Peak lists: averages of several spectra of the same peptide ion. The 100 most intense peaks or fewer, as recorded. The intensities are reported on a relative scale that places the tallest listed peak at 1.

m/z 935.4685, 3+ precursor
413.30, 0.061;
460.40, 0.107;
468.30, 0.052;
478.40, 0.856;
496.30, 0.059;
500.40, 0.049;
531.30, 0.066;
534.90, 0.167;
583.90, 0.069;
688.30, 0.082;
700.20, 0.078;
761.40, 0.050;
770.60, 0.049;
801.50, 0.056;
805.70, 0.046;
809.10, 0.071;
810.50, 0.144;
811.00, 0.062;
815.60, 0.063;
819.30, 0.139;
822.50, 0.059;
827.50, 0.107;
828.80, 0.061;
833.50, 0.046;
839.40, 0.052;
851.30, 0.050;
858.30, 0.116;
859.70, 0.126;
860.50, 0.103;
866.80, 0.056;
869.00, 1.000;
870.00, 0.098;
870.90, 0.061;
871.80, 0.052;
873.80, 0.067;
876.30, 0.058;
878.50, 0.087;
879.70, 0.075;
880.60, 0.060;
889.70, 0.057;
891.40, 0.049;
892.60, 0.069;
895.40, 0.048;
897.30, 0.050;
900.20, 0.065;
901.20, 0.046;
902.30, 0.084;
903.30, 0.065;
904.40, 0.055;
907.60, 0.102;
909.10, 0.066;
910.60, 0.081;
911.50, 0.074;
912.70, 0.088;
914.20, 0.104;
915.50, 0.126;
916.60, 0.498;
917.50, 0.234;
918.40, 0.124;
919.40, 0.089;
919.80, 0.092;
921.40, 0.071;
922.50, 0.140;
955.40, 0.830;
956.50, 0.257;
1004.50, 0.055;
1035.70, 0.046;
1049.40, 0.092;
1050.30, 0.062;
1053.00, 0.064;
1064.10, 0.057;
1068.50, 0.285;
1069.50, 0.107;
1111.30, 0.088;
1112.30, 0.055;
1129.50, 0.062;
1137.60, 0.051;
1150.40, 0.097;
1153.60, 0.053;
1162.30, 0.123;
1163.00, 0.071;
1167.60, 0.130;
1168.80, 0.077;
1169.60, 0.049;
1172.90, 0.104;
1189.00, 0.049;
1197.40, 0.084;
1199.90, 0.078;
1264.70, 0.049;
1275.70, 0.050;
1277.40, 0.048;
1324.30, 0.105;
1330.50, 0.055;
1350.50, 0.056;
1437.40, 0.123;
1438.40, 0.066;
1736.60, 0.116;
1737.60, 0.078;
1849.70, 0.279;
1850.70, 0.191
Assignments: 413.30 -> b(4)+, 478.40 -> y(9)++, 531.30 -> y(5)+, 534.90 -> y(10)++, 700.20 -> b(7)+, 761.40 -> y(7)+, 810.50 -> b(15)-H2O++, 819.30 -> b(15)++, 858.30 -> y(8)+, 869.00 -> b(16)++, 878.50 -> y(16)++, 902.30 -> b(9)+, 916.60 -> b(17)-H2O++, 955.40 -> y(9)+, 956.50 -> y(9)+ M+1, 1049.40 -> b(10)+, 1050.30 -> b(10)+ M+1, 1053.00 -> y(19)++, 1068.50 -> y(10)+, 1069.50 -> y(10)+ M+1, 1137.60 -> b(21)++, 1150.40 -> y(11)-NH3+, 1162.30 -> b(11)+, 1167.60 -> y(11)+, 1172.90 -> b(22)++, 1277.40 -> b(12)+, 1437.40 -> b(13)+, 1438.40 -> b(13)+ M+1, 1736.60 -> b(16)+, 1737.60 -> b(16)+ M+1, 1849.70 -> b(17)+, 1850.70 -> b(17)+ M+1
Sequence: GELLSSLDSFLDC[+57.0215]SLVLPPTEAPSEK 0.99
Calculated monoisotopic mass: 2803.3837 Da
Cleavages seen: 14 of 25
Protein: Band 3 anion transport protein (Slc4a1, P23562)
Protein positions: 318-343
Taxon: Rattus norvegicus
Order not fixed by the main ion series: G1-L4, S5-L7, D8-S9, S14-L15, T20-E21, P23-K26

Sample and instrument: organism=Rattus norvegicus. Note that fragmentation was by CID. Expect fragment mass errors of up to 0.5 m/z.